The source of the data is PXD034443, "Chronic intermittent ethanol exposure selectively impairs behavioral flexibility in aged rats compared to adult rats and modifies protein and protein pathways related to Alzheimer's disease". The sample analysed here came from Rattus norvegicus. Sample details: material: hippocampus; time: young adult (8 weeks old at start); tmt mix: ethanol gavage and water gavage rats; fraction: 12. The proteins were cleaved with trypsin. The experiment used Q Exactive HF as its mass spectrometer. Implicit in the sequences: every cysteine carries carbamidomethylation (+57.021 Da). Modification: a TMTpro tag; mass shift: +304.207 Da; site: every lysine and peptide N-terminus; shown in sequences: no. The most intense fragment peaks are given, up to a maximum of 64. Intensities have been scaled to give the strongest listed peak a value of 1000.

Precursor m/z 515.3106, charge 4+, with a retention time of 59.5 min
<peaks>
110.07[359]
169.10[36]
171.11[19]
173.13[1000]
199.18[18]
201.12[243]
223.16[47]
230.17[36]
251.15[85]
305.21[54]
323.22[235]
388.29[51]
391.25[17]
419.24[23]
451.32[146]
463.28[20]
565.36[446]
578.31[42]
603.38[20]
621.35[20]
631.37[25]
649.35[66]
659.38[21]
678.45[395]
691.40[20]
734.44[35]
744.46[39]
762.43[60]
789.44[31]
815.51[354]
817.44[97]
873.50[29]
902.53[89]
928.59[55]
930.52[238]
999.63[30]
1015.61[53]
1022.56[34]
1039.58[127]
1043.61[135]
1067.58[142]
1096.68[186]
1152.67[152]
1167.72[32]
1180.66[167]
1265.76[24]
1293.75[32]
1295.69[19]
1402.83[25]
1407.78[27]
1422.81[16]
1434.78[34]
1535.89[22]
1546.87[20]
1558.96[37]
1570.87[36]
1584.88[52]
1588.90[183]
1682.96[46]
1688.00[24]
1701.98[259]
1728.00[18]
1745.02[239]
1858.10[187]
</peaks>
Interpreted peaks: 565.36 [y(2)], 678.45 [y(3)], 110.07 [H immonium], 815.51 [y(4)], 1096.68 [y(7)], 451.32 [y(1)], 928.59 [y(5)], 305.21 [intact tag], 1167.72 [y(8)], 999.63 [y(6)], 873.50 [b(6)-H2O], 419.24 [int PALH], 1535.89 [y(12)-H2O], 1422.81 [y(11)-H2O]
Assignment: SLLGESAPALHLNK [confident]
Chemical formula: C80[13C]14H158N20[15N]4O26
Theoretical neutral mass: 2057.2130 Da
Cleavages seen: 8 of 13
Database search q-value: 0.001